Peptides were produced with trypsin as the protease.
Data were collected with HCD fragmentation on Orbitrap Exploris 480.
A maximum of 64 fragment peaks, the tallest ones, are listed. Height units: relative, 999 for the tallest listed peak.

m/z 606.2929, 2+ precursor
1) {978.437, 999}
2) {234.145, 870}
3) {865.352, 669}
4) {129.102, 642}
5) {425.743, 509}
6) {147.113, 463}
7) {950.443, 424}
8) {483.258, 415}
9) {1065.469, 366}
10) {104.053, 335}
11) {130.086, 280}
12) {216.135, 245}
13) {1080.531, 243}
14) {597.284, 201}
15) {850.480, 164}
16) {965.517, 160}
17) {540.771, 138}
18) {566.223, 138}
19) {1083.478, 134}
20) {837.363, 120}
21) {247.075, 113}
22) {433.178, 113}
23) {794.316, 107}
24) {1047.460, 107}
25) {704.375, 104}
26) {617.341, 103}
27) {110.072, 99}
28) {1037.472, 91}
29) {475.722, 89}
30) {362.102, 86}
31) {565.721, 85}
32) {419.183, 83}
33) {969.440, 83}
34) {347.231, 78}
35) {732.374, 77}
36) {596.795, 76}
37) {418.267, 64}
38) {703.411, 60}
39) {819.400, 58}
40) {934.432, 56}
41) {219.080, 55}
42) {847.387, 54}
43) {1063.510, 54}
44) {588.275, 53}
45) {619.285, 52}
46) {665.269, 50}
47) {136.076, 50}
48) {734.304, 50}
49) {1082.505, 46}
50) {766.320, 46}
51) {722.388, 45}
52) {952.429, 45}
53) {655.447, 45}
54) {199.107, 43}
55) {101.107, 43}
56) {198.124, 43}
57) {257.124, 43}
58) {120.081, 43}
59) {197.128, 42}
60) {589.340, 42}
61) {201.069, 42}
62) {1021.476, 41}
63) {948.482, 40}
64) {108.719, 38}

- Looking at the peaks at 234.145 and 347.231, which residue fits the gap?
  Subtraction gives 113.086, which matches the residue mass of leucine or isoleucine (L/I) (113.084).

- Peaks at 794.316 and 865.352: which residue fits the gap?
  Here the gap is 71.036, a match for alanine (A) with its residue mass of 71.037.

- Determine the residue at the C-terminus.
  K, that is, lysine.

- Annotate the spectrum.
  {"y1 +K": 147.113, "y2 +S": 234.145, "y3 +I": 347.231, "y4 +A": 418.267, "y6 +RE": 703.411, "y7 +F": 850.480, "y7^2+": 425.743, "y8^2+ +D": 483.258, "y9 +D": 1080.531, "y9^2+": 540.771, "b2 +MD": 247.075, "b3 +D": 362.102, "b5 +FR": 665.269, "b6 +E": 794.316, "b7 +A": 865.352, "b7^2+": 433.178, "b8 +I": 978.437, "b9 +S": 1065.469, "y1-18": 129.102, "y1-17": 130.086, "y2-18": 216.135, "y8-17": 948.482, "y9-17": 1063.510, "b9-18": 1047.460, "a2": 219.080, "a6": 766.320, "a7": 837.363, "a8": 950.443, "a9": 1037.472, "prec-18^2+": 597.284, "Imm-K": 101.107, "Imm-M": 104.053, "Imm-F": 120.081}

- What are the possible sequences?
  - MDDFREAISK - 0.99

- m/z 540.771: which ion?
  That's y9^2+ at m/z 540.771, in other words the last 9 residues (DDFREAISK), charge 2+.

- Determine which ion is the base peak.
  Assignment for m/z 978.437: b8, i.e. the first 8 residues (MDDFREAI), charge 1+.